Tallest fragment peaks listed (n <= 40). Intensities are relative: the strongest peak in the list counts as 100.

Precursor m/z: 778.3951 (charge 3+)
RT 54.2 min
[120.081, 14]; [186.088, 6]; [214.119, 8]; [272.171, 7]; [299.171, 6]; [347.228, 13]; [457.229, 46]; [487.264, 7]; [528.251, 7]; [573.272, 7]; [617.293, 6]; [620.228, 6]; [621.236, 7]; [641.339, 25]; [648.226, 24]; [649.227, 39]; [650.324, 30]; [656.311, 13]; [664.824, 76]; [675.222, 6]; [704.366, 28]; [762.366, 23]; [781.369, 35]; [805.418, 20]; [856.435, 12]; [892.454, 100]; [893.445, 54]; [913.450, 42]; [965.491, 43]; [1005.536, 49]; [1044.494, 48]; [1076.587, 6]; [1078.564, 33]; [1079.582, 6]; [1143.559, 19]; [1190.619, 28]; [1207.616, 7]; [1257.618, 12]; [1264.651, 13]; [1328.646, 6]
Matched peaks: {"y3 +SLK": 347.228, "y6 +GNW": 704.366, "y7 +T": 805.418, "y8 +S": 892.454, "y9 +I": 1005.536, "y10 +A": 1076.587, "y11 +N": 1190.619, "b4": 528.251, "b5 +I": 641.339, "b7 +TN": 856.435, "b8 +G": 913.450, "b8++": 457.229, "b9 +M": 1044.494, "b10 +V": 1143.559, "b11 +N": 1257.618, "b12 +A": 1328.646, "b12++": 664.824, "b12-NH3++": 656.311, "int. NA": 186.088, "int. VN": 214.119, "int. NAI": 299.171}
Peptide candidates: {"RQDQITNGMVNAISTGNWSLK": 0.99}
Monoisotopic mass: 2332.1594 Da; Matched intensity: 61%; Cleavages seen: 12 of 20; From protein: DNA-directed RNA polymerase III subunit RPC2 (POLR3B, Q9NW08); Order not shown by the fragments: R1-Q4, T6-N7, G16-W18, S19-K21

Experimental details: The origin of the sample is Homo sapiens. Fragmentation | HCD.